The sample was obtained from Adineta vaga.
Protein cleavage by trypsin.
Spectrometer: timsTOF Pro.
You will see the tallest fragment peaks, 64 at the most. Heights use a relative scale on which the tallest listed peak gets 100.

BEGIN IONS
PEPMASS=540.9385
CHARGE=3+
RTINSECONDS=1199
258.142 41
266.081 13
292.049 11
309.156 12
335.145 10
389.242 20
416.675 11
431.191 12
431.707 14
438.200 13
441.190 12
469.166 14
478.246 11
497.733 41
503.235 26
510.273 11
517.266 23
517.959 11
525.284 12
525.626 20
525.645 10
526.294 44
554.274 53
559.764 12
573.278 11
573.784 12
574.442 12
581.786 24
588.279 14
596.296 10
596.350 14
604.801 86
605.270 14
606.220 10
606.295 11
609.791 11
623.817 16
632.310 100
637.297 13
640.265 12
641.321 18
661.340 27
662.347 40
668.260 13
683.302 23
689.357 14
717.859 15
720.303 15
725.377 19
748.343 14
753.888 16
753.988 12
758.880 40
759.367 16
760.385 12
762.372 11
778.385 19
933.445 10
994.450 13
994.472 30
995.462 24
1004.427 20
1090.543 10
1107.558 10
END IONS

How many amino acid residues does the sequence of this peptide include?
14 residues.

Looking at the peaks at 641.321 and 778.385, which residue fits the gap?
Gap 137.064: histidine (H), residue mass 137.059.

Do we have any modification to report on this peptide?
No, nothing to report.

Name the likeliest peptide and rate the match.
1. NGQITITDHDHIEK (prob. 99%)

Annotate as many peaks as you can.
  604.801 y10^2+
  554.274 y9^2+
  526.294 y4
  497.733 y8^2+
  258.142 y2-H2O
  661.340 y11^2+
  503.235 internal HDHI
  389.242 y3
  725.377 y12^2+
  778.385 y6
  641.321 y5
  753.888 y13^2+
  469.166 internal TDHD
  438.200 y7-H2O^2+
  994.450 y8
  760.385 y6-H2O
  596.296 y10-NH3^2+
  1107.558 y9

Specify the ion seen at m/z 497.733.
The ion at m/z 497.733 is y8^2+, corresponding to the last 8 residues (TDHDHIEK), charge 2+.

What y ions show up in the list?
y3, y4, y5, y6, y8, y9, y10, y11, y12 and y13.